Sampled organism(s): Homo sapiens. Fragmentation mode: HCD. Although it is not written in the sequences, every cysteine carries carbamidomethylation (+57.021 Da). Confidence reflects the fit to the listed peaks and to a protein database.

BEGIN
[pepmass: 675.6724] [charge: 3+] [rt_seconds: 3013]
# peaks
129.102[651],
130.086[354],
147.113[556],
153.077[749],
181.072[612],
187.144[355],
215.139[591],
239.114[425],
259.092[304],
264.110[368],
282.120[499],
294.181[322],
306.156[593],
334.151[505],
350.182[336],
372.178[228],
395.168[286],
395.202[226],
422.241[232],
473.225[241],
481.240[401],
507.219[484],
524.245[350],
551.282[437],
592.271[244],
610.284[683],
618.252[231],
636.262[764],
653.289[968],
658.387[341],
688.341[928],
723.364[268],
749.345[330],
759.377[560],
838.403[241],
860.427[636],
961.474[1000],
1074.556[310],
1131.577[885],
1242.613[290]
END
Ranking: {"(carb)-HTIEEIQGLTTAHEQFK": "99%"}
Chemical formula: C88H137N25O30
Monoisotopic mass: 2023.9963 Da
Backbone bonds with an ion: 15 of 16
From protein: Alpha-actinin-1 (ACTN1, P12814)
Protein positions: 539-555
Protein's organism: Homo sapiens
Measured neutral mass: 2023.995 Da
Peak labels: 129.102: y1-H2O; 130.086: y1-NH3; 147.113: y1; 153.077: a1; 181.072: b1; 187.144: int TI-CO; 215.139: int TI; 259.092: int EE; 264.110: b2-H2O; 282.120: b2; 294.181: y2; 372.178: int IEE; 395.168: int HEQ; 395.202: b3; 422.241: y3; 473.225: int TIEE; 481.240: y8++; 524.245: b4; 551.282: y4; 653.289: b5; 688.341: y5; 759.377: y6; 860.427: y7; 961.474: y8; 1074.556: y9; 1131.577: y10; 1242.613: y11-NH3